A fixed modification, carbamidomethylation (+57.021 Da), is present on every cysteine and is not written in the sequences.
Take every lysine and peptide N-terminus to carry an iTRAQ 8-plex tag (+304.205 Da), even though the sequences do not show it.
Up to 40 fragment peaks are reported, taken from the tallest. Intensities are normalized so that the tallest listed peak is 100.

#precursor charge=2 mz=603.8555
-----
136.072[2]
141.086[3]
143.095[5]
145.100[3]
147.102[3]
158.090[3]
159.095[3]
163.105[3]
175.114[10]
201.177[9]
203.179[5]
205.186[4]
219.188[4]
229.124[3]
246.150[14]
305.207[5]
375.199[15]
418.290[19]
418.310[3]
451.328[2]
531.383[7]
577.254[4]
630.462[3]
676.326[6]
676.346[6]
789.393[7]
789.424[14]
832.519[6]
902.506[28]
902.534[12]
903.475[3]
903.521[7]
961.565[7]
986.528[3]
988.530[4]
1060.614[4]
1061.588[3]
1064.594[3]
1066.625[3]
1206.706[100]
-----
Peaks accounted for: 375.20 (y3), 577.25 (y5), 676.33 (y6), 789.42 (y7), 418.29 (b1), 531.38 (b2), 832.52 (b5), 961.57 (b6), 158.09 (y1-NH3), 1206.71 (precursor)
Peptide matches:
#1 LIVSDEAR: 0.99
PTMs: only the fixed ones; Monoisotopic mass: 1205.6923 Da; Error: +3.5 ppm; Explained intensity: 52%; Cleavages seen: 5 of 7; Residues the ladder does not order: S4-D5, A7-R8

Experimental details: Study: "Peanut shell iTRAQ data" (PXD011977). The specimen is from Arachis hypogaea. Recorded for this sample: run type: fraction series; material: shell; extract: high-pH reversed-phase peptide fraction; itraq channels: mixed treatment conditions. The proteins were cleaved with trypsin. Measured on TripleTOF 5600.